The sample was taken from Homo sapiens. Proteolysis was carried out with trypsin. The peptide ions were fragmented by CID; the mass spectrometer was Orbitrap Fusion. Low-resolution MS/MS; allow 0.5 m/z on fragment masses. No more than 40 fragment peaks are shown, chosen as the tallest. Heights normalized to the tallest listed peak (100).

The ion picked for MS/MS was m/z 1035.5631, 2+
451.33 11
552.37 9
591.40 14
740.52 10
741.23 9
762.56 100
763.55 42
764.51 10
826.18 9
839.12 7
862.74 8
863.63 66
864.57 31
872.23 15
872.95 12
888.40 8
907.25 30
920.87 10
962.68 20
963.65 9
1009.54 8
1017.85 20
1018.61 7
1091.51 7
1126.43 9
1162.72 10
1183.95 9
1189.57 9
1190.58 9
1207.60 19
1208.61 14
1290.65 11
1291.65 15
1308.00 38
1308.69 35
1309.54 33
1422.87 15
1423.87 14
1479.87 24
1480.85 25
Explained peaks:
| m/z | ion |
|---|---|
| 451.33 | y(1) |
| 552.37 | y(2) |
| 762.56 | y(4) |
| 863.63 | y(5) |
| 962.68 | y(6) |
| 1162.72 | y(8) |
| 1422.87 | y(10) |
| 1479.87 | y(11) |
| 740.52 | y(11)²⁺ |
| 907.25 | y(14)²⁺ |
| 591.40 | b(5) |
| 1207.60 | b(11) |
| 1308.69 | b(12) |
| 1091.51 | b(10)-NH3 |
| 1189.57 | b(11)-H2O |
| 1190.58 | b(11)-NH3 |
| 1290.65 | b(12)-H2O |
| 1291.65 | b(12)-NH3 |
| 1009.54 | a(9) |
| 763.55 | y(4) iso1 |
| 864.57 | y(5) iso1 |
| 963.65 | y(6) iso1 |
| 1208.61 | b(11) iso1 |
| 1309.54 | b(12) iso1 |
| 1423.87 | y(10) iso1 |
| 1480.85 | y(11) iso1 |
Possible peptides:
1. EQYGLGPYEAVTPLTK(tmtpro) [99%]
Elemental formula: C89[13C]7H149N19[15N]2O29
Theoretical neutral mass: 2069.1006 Da
Explained intensity: 78%
Bonds covered: 9 of 15
From protein: TP53-binding protein 1 (TP53BP1, Q12888)
Residues: 1598-1613
Organism: Homo sapiens